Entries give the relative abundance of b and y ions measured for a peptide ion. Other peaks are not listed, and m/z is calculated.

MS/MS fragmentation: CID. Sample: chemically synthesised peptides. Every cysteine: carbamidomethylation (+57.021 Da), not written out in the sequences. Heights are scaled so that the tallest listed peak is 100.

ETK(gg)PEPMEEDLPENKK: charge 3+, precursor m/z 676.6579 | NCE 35
308.177 <2> <y(5)(2+)>
364.719 <8> <y(6)(2+)>
389.251 <2> <y(3)>
422.232 <1> <y(7)(2+)>
473.235 <3> <b(3)>
486.753 <3> <y(8)(2+)>
551.275 <1> <y(9)(2+)>
615.346 <7> <y(5)>
616.795 <2> <y(10)(2+)>
665.321 <21> <y(11)(2+)>
728.430 <2> <y(6)>
729.843 <1> <y(12)(2+)>
778.369 <100> <y(13)(2+)>
843.457 <1> <y(7)>
899.438 <2> <y(14)(2+)>
941.430 <2> <b(15)(2+)>
972.500 <1> <y(8)>

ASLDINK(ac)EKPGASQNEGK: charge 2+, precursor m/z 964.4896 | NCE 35
387.187 <2> <b(4)>
447.220 <6> <y(4)>
500.271 <3> <b(5)>
508.262 <1> <y(10)(2+)>
572.783 <1> <y(11)(2+)>
598.320 <1> <b(11)(2+)>
614.314 <3> <b(6)>
662.310 <8> <y(6)>
714.857 <7> <y(13)(2+)>
733.348 <5> <y(7)>
741.383 <3> <b(14)(2+)>
771.400 <36> <y(14)(2+)>
784.420 <10> <b(7)>
790.369 <5> <y(8)>
798.405 <2> <b(15)(2+)>
828.913 <10> <y(15)(2+)>
862.926 <6> <b(16)(2+)>
885.455 <9> <y(16)(2+)>
887.422 <100> <y(9)>
891.437 <2> <b(17)(2+)>
913.463 <11> <b(8)>
928.971 <8> <y(17)(2+)>
1015.517 <28> <y(10)>
1041.557 <9> <b(9)>
1138.610 <1> <b(10)>
1144.559 <15> <y(11)>
1266.669 <4> <b(12)>
1314.665 <12> <y(12)>
1428.708 <11> <y(13)>
1481.759 <4> <b(14)>
1541.792 <2> <y(14)>
1595.802 <3> <b(15)>
1724.845 <6> <b(16)>

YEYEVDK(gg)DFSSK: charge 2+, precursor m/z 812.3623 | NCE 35
234.145 <1> <y(2)>
293.113 <30> <b(2)>
321.177 <10> <y(3)>
456.177 <12> <b(3)>
468.245 <22> <y(4)>
520.256 <7> <y(8)(2+)>
521.230 <5> <b(7)(2+)>
583.272 <24> <y(5)>
584.778 <5> <y(9)(2+)>
585.219 <17> <b(4)>
666.309 <100> <y(10)(2+)>
684.288 <10> <b(5)>
730.831 <6> <y(11)(2+)>
799.314 <8> <b(6)>
825.410 <31> <y(6)>
940.437 <84> <y(7)>
1039.505 <61> <y(8)>
1041.452 <11> <b(7)>
1156.479 <13> <b(8)>
1168.548 <35> <y(9)>
1303.548 <10> <b(9)>
1331.611 <28> <y(10)>
1390.580 <5> <b(10)>
1477.612 <4> <b(11)>

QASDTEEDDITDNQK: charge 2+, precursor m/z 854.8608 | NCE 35
275.171 <16> <y(2)>
287.135 <11> <b(3)>
389.214 <16> <y(3)>
504.241 <24> <y(4)>
603.760 <11> <y(10)(2+)>
605.289 <95> <y(5)>
632.252 <24> <b(6)>
654.284 <8> <y(11)(2+)>
718.373 <27> <y(6)>
755.313 <19> <y(13)(2+)>
761.295 <46> <b(7)>
790.832 <100> <y(14)(2+)>
833.400 <57> <y(7)>
948.427 <14> <y(8)>
991.349 <14> <b(9)>
1077.469 <76> <y(9)>
1206.512 <38> <y(10)>
1320.507 <5> <b(12)>
1422.587 <5> <y(12)>
1434.550 <16> <b(13)>
1509.619 <5> <y(13)>
1580.656 <11> <y(14)>

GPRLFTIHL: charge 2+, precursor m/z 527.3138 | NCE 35
269.161 <20> <y(2)>
286.171 <2> <b(5)(2+)>
382.245 <3> <y(3)>
461.767 <100> <b(8)(2+)>
483.293 <2> <y(4)>
498.803 <2> <y(8)(2+)>
571.335 <3> <b(5)>
672.383 <4> <b(6)>
785.467 <54> <b(7)>